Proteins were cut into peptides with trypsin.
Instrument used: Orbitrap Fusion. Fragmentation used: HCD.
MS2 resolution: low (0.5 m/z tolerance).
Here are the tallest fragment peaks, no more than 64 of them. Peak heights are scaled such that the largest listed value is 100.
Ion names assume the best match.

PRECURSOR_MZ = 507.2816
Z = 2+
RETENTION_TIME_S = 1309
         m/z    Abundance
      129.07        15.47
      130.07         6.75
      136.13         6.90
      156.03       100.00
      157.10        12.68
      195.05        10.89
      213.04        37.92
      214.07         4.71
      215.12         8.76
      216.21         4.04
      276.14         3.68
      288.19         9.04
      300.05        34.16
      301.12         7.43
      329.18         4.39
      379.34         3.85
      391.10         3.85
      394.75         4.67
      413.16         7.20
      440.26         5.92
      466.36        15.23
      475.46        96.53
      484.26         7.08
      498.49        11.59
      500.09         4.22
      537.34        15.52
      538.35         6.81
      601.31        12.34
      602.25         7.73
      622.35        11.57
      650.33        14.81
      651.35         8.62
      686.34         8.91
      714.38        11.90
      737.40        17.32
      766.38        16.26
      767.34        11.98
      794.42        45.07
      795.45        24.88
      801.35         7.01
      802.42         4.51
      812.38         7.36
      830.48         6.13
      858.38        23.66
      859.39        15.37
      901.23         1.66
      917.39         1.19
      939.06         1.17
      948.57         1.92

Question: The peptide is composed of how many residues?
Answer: Residues: 9.

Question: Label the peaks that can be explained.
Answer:
y1 +H	156.03
y2 +G	213.04
y3 +S	300.05
y4 +I	413.16
y5 +A	484.26
b5	601.31
b6 +I	714.38
b7 +S	801.35
b8 +G	858.38
y2-H2O	195.05
a1	129.07
a2	276.14
a8	830.48
precursor-H2O²⁺	498.49
b7+i	802.42
b8+i	859.39

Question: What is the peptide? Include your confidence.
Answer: RM(+15.99)LLAISGH (prob. 99%)